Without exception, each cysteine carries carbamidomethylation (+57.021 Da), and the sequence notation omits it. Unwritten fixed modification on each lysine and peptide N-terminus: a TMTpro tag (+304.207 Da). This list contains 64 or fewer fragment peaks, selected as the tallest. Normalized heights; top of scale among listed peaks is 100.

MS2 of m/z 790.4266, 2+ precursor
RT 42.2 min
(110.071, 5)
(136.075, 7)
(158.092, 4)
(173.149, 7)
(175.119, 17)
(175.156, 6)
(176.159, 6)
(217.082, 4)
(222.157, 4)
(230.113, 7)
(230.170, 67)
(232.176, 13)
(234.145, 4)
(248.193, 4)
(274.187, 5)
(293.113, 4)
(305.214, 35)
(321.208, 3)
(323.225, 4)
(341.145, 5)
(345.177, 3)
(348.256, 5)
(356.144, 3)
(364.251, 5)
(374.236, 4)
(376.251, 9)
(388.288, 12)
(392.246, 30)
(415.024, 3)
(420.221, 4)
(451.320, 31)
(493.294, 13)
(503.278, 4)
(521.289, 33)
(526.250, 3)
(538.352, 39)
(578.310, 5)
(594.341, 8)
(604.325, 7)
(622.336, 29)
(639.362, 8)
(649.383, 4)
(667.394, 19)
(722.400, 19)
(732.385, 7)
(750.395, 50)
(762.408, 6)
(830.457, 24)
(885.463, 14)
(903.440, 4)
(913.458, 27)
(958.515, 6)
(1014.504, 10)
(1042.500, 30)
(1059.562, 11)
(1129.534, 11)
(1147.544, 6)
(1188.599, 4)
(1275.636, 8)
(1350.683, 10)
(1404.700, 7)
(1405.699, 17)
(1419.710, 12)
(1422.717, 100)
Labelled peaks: y_1 +K (451.32) | y_2 +S (538.35) | y_4 +EY (830.46) | y_5 +Q (958.52) | y_6 +T (1059.56) | y_7 +E (1188.60) | b_1 +S (392.25) | b_2 +E (521.29) | b_3 +T (622.34) | b_4 +Q (750.40) | b_6 +EY (1042.50) | b_7 +S (1129.53) | b_2-18 (503.28) | b_3-18 (604.33) | b_4-18 (732.39) | a_1 (364.25) | a_2 (493.29) | a_3 (594.34) | a_4 (722.40) | a_6 (1014.50) | immonium Y (136.08) | tag ion (305.21)
Sequence: SETQEYSK, 65%; SETEQYSK, 10%; another sequence or form, 25%
These differ by one swap of neighbours.
Precursor neutral mass: 1578.839 Da

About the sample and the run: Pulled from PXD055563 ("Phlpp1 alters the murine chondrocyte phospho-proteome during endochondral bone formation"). Sample origin: Mus musculus. Sample details: material: chondrocytes; extract: total protein (unenriched); fraction: 07. Digest: trypsin. MS used: Orbitrap Fusion Lumos.